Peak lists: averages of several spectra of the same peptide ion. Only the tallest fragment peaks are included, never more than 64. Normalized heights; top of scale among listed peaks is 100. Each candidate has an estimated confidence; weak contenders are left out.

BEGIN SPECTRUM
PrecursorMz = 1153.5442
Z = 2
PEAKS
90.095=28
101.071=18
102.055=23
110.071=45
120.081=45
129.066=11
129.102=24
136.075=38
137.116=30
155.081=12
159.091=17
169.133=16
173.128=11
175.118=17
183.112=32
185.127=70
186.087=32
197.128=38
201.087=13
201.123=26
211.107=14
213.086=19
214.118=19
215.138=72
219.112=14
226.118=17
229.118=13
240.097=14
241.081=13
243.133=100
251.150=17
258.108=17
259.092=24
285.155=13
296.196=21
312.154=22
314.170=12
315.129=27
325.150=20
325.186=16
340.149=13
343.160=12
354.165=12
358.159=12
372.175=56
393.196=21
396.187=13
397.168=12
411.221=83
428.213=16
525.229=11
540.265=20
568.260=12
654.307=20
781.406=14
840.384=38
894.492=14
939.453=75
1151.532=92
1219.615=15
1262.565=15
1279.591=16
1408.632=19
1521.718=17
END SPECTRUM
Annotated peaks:
ion	m/z
imm(Q)	101.071
imm(E)	102.055
imm(W)	159.091
y1	185.127
int. NA	186.087
int. AE	201.087
int. EV-28	201.123
int. EV-18	211.107
int. PD	213.086
int. VN	214.118
a2	215.138
int. QP	226.118
int. EV	229.118
int. EQ-18	240.097
int. EE-18	241.081
b2	243.133
int. EQ	258.108
int. EE	259.092
int. VNA	285.155
int. PDV	312.154
y2	314.170
int. NAE	315.129
int. EVN-18	325.150
int. EEV-18	340.149
int. EVN	343.160
b3-18	354.165
int. EEV	358.159
b3	372.175
y3	411.221
int. NAEL	428.213
y4	540.265
b5-17	568.260
y5	654.307
y6	840.384
y7	939.453
y9	1151.532
y10-17	1262.565
y10	1279.591
y11	1408.632
y12	1521.718
Suggested sequence: LEEVNAELEQPDVWNEPER[+10.0083] [firm]
PTMs: a heavy SILAC label on R19
Matched intensity: 69%
Bond coverage: 13 of 18
Protein's organism: Escherichia coli
Residues the ladder does not order: L1-E2, V4-E7, P11-D12

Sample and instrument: Organism: Escherichia coli. Fragmented using HCD.